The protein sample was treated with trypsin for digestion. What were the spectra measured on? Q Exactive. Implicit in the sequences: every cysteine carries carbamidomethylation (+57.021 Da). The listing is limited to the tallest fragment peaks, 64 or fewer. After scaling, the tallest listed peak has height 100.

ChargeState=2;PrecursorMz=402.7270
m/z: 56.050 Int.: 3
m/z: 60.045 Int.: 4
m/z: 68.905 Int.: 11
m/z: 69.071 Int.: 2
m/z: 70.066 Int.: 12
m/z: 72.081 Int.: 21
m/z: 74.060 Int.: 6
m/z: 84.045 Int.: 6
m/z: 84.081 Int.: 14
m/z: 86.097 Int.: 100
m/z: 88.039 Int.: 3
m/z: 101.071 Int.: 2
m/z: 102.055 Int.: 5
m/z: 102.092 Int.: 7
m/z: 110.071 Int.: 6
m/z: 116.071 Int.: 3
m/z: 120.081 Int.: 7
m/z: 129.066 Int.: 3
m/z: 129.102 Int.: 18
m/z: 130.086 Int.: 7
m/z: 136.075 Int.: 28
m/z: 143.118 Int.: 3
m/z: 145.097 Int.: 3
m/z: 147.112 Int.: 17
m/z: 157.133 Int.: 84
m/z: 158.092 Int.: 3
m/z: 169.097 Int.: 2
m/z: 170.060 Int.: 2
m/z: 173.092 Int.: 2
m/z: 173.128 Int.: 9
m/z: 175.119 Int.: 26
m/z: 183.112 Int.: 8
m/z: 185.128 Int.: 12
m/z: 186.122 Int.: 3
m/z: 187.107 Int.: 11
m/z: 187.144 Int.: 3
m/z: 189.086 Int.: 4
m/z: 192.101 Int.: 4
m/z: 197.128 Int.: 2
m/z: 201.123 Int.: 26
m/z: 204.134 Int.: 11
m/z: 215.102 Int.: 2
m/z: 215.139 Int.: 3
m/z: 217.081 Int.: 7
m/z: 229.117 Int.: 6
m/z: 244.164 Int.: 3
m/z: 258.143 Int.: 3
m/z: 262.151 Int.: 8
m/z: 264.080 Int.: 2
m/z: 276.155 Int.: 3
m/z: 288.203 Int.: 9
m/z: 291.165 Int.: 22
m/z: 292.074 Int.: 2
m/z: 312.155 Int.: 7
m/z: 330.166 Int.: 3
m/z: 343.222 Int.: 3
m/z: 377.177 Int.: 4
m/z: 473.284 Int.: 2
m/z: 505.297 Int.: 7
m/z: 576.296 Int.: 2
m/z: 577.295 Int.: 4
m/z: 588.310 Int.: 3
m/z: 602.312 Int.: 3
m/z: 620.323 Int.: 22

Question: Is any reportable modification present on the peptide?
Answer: Modifications to report: none.

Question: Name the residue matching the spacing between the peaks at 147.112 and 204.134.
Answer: The spacing comes out at 57.022. That corresponds to glycine (G), residue mass 57.021.

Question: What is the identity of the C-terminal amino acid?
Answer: Lysine (K).

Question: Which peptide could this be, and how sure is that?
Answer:
  AIDTLSGK [98%]

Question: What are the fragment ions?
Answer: 60.045 is immonium S; 74.060 is immonium T; 84.081 is immonium K-NH3; 86.097 is immonium L/I; 88.039 is immonium D; 129.102 is y1-H2O; 130.086 is y1-NH3; 147.112 is y1; 157.133 is a2; 173.128 is internal LS-CO; 183.112 is internal LS-H2O; 185.128 is b2; 186.122 is y2-H2O; 187.107 is y2-NH3; 187.144 is internal TL-CO; 189.086 is internal DT-CO; 197.128 is internal TL-H2O; 201.123 is internal LS; 204.134 is y2; 215.139 is internal TL; 217.081 is internal DT; 229.117 is internal ID; 258.143 is internal LSG; 291.165 is y3; 312.155 is internal IDT-H2O; 330.166 is internal IDT; 505.297 is y5; 602.312 is y6-H2O; 620.323 is y6

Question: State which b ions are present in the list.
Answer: b2.

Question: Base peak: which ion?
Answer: mz=86.097; ion=immonium L/I; description=the immonium ion of leucine or isoleucine